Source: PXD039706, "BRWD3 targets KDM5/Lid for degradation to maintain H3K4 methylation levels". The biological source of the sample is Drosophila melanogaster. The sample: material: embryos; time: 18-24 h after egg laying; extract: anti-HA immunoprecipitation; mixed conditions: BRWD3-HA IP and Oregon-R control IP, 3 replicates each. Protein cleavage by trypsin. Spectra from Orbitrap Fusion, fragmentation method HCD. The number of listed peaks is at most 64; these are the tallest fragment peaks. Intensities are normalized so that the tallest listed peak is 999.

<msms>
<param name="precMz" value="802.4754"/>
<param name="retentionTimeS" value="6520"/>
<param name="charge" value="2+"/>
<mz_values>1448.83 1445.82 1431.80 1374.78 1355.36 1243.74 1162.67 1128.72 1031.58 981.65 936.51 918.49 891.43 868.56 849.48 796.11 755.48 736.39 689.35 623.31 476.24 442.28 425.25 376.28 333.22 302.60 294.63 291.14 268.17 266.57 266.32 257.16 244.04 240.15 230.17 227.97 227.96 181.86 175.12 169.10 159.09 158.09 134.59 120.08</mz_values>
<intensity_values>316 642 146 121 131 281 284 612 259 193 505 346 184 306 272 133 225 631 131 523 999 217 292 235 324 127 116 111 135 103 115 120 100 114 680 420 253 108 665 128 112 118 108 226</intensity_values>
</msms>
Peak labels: 175.12 y1, 442.28 y4, 755.48 y7, 868.56 y8, 981.65 y9, 1128.72 y10, 1243.74 y11, 476.24 b2, 623.31 b3, 736.39 b4, 849.48 b5, 936.51 b6, 1162.67 b8, 158.09 y1-NH3, 257.16 y2-NH3, 425.25 y4-NH3, 918.49 b6-H2O, 1031.58 b7-H2O, 333.22 a1, 169.10 int(PA), 268.17 int(PAV), 120.08 F immonium, 230.17 tag ion
Leading candidate: (+229.16)-MDFILSILPAVR (99%)
Mass error: -0.5 ppm
From protein: Uninflatable, isoform C (uif, E1JHA6)
Position in protein: 1773-1784
Neutral mass: 1602.936 Da
Order not fixed by the main ion series: P9-V11